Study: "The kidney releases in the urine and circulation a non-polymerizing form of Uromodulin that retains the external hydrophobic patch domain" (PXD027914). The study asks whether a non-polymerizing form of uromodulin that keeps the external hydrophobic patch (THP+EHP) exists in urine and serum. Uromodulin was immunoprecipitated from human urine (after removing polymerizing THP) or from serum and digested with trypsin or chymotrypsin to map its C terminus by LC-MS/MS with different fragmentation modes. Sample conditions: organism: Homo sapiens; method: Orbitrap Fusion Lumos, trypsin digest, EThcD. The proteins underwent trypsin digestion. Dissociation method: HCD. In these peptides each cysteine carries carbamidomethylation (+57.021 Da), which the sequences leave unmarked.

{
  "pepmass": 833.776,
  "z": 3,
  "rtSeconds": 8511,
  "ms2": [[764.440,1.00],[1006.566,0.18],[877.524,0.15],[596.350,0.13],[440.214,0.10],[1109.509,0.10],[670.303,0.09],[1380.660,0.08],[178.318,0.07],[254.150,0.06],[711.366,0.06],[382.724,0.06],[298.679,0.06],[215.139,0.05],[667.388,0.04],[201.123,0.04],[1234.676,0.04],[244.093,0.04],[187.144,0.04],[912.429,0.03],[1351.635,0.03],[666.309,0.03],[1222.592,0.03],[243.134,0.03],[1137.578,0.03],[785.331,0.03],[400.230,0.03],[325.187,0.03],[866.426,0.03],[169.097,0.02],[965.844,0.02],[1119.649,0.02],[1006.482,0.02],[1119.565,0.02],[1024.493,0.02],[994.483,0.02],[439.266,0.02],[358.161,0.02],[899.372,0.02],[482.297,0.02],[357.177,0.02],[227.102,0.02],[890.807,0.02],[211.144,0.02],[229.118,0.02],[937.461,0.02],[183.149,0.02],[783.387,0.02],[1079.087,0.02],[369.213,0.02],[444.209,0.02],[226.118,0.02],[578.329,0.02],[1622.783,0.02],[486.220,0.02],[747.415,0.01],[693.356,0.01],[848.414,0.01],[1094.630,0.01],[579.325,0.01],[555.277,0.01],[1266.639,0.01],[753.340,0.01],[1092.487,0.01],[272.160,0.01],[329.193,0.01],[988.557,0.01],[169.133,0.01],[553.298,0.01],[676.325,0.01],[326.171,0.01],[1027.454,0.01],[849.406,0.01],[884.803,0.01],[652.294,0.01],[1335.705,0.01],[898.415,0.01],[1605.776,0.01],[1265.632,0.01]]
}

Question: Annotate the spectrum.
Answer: 329.193 (y3) | 400.230 (y4) | 298.679 (y6++) | 667.388 (y7) | 764.440 (y8) | 382.724 (y8++) | 877.524 (y9) | 439.266 (y9++) | 1006.566 (y10) | 1119.649 (y11) | 1234.676 (y12) | 272.160 (b3) | 369.213 (b4) | 482.297 (b5) | 711.366 (b7) | 937.461 (b9) | 1024.493 (b10) | 1137.578 (b11) | 1265.632 (b12) | 1380.660 (b13) | 1622.783 (b15) | 747.415 (y8-NH3) | 988.557 (y10-H2O) | 254.150 (b3-H2O) | 578.329 (b6-H2O) | 693.356 (b7-H2O) | 1006.482 (b10-H2O) | 1119.565 (b11-H2O) | 1605.776 (b15-NH3) | 169.097 (internal PA) | 183.149 (internal LP-CO) | 201.123 (internal SL) | 211.144 (internal LP) | 215.139 (internal IE-CO) | 226.118 (internal AGP) | 227.102 (internal PE) | 229.118 (internal DI) | 243.134 (internal IE) | 244.093 (internal QD) | 325.187 (internal PIN) | 357.177 (internal LQD) | 358.161 (internal DIE) | 440.214 (internal PIND) | 444.209 (internal SLQD) | 486.220 (internal QDIE) | 555.277 (internal PESLQ) | 666.309 (internal PINDPE) | 670.303 (internal PESLQD) | 1266.639 (b12 isotope)

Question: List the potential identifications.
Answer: ASLPINDPESLQDIELPAPVAGPR - 99%

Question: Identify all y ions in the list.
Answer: y3, y4, y6, y7, y8, y9, y10, y11 and y12.